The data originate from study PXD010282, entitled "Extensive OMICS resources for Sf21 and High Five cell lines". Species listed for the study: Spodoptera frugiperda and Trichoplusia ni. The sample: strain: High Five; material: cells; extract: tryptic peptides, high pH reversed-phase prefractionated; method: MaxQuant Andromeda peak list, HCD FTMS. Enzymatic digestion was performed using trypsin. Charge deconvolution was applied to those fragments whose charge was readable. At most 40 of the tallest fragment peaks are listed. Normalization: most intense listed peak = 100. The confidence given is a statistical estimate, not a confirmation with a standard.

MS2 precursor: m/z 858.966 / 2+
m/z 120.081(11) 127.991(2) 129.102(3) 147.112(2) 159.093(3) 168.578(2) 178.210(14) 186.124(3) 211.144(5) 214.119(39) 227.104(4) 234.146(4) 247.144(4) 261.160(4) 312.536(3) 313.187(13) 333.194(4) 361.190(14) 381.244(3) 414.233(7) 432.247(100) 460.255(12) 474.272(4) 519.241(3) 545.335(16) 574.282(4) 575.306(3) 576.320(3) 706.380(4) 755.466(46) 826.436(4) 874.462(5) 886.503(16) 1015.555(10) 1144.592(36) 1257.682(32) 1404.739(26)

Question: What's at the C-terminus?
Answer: It is lysine (K).

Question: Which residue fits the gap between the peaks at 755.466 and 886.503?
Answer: The spacing of 131.037 matches methionine (M), whose residue mass is 131.040.

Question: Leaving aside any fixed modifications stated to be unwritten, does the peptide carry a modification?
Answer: Modifications to report: none.

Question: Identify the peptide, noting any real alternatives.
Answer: GGVVFLEEMPLLPTSK
Reliability: 99%
Next best: none

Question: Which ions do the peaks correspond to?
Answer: 120.081 (imm(F)), 129.102 (y1-H2O), 147.112 (y1), 186.124 (a3), 211.144 (internal PL), 214.119 (b3), 234.146 (y2), 247.144 (internal VF), 261.160 (internal FL), 313.187 (b4), 414.233 (y4-H2O), 432.247 (y4), 460.255 (b5), 519.241 (internal FLEE), 545.335 (y5), 755.466 (y7), 886.503 (y8), 1015.555 (y9), 1144.592 (y10), 1257.682 (y11), 1404.739 (y12)

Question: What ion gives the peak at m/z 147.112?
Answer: The ion y1 accounts for m/z 147.112: the last residue (K), charge 1+.

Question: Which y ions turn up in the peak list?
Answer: y1, y2, y4, y5, y7, y8, y9, y10, y11 and y12.

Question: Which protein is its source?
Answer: Uncharacterized protein LOC113500417 (LOC113500417, A0A7E5W8M3, Trichoplusia ni), residues 1034 to 1049.